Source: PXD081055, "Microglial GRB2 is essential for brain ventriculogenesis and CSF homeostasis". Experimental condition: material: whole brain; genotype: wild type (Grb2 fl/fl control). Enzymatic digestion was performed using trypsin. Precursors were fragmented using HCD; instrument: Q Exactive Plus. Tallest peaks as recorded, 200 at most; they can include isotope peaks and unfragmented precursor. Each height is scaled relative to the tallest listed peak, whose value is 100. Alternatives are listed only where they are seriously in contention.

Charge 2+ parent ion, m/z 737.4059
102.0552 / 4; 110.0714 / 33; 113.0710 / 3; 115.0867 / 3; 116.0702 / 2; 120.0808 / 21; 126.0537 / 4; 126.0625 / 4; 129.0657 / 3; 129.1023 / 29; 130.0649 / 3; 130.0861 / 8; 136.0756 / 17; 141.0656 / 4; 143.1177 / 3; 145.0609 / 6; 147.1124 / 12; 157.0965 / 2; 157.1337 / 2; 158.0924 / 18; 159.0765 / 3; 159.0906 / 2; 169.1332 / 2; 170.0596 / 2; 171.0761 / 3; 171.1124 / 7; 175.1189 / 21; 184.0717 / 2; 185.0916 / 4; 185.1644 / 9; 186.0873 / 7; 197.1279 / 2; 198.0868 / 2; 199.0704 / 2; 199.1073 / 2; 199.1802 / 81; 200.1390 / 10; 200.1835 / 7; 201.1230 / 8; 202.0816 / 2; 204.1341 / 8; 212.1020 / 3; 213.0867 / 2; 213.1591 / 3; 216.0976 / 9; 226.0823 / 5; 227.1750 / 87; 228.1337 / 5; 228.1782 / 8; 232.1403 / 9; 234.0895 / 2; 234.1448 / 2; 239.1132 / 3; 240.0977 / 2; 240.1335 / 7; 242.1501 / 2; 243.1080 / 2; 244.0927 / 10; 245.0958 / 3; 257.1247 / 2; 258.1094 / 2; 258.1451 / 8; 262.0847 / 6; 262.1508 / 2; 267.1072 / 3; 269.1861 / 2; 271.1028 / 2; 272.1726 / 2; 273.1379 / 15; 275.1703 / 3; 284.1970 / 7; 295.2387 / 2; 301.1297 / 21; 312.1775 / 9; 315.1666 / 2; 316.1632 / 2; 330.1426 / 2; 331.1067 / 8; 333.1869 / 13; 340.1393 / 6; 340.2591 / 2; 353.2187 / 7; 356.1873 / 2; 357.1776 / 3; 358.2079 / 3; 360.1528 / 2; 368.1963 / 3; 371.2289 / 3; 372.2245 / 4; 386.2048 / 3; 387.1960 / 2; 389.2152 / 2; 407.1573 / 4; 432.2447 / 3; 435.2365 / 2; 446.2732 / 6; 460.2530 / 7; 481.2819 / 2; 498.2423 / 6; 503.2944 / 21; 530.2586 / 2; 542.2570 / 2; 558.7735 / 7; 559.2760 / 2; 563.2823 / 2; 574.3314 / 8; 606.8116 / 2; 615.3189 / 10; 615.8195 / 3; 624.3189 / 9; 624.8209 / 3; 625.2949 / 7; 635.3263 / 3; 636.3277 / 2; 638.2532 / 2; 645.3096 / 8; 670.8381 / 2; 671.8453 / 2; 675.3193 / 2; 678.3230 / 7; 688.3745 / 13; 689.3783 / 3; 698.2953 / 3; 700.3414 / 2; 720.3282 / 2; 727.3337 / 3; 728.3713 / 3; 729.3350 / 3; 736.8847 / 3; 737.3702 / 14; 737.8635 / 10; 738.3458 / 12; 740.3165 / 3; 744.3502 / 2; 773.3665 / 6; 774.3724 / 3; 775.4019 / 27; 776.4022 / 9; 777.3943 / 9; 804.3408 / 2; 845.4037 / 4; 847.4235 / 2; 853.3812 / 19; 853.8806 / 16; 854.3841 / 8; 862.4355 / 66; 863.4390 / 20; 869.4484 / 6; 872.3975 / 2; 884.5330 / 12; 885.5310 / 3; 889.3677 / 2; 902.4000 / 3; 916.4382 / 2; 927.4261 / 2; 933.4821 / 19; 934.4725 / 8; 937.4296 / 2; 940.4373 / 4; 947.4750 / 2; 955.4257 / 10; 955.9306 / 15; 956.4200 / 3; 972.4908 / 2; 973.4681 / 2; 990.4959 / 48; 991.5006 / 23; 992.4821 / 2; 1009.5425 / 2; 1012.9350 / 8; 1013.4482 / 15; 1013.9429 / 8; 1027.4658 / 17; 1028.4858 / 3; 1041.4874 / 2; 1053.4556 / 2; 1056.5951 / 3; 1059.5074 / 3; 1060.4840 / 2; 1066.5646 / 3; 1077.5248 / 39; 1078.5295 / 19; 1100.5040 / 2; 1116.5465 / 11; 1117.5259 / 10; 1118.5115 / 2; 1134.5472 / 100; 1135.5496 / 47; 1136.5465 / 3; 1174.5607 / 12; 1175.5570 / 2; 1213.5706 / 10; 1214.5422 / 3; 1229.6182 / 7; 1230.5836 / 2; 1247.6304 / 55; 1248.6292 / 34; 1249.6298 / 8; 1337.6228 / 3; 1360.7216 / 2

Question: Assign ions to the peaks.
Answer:
y1 +R: 175.1189
y2 +G: 232.1403
y3 +T: 333.1869
y4 +L: 446.2732
y5 +G: 503.2944
y6 +A: 574.3314
y7 +N: 688.3745
y8 +S: 775.4019
y9 +S: 862.4355
y10 +A: 933.4821
y11 +G: 990.4959
y12 +S: 1077.5248
y13 +G: 1134.5472
y14 +L: 1247.6304
y14²⁺: 624.3189
y15 +L: 1360.7216
b2 +IL: 227.1750
b3 +L: 340.2591
y1-NH3: 158.0924
y3-NH3: 316.1632
y9-NH3: 845.4037
y10-NH3: 916.4382
y11-H2O: 972.4908
y11-NH3: 973.4681
y12-H2O: 1059.5074
y12-H2O²⁺: 530.2586
y13-H2O: 1116.5465
y13-NH3: 1117.5259
y13-H2O²⁺: 558.7735
y14-H2O: 1229.6182
y14-H2O²⁺: 615.3189
a2: 199.1802
int GA: 129.0657
int AS-H2O: 141.0656
int LG-CO: 143.1177
int GS: 145.0609
int AS: 159.0765
int LG: 171.1124
int SN-H2O: 184.0717
int NA: 186.0873
int SGA-H2O: 198.0868
int SN: 202.0816
int SGA: 216.0976
int LGS-H2O: 240.1335
int AGL: 242.1501
int NAG: 243.1080
int LGS: 258.1451
int LLG: 284.1970
int LGSG: 315.1666
int SNAG: 330.1426
int ASSN: 360.1528
int LLGS: 371.2289
a2 M+1: 200.1835
b2 M+1: 228.1782
y13-H2O²⁺ M+1: 559.2760
y14-H2O²⁺ M+1: 615.8195
y14²⁺ M+1: 624.8209
y7 M+1: 689.3783
y8 M+1: 776.4022
y9 M+1: 863.4390
y11 M+1: 991.5006
y12 M+1: 1078.5295
y13 M+1: 1135.5496
y13 M+2: 1136.5465
y14 M+1: 1248.6292
y14 M+2: 1249.6298

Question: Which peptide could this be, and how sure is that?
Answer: ILLGSGASSNAGLTGR
Confidence in the match: 0.99

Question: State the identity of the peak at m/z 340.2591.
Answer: The signal at m/z 340.2591 corresponds to b3, namely the first 3 residues (ILL), charge 1+.

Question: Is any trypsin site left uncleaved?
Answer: None.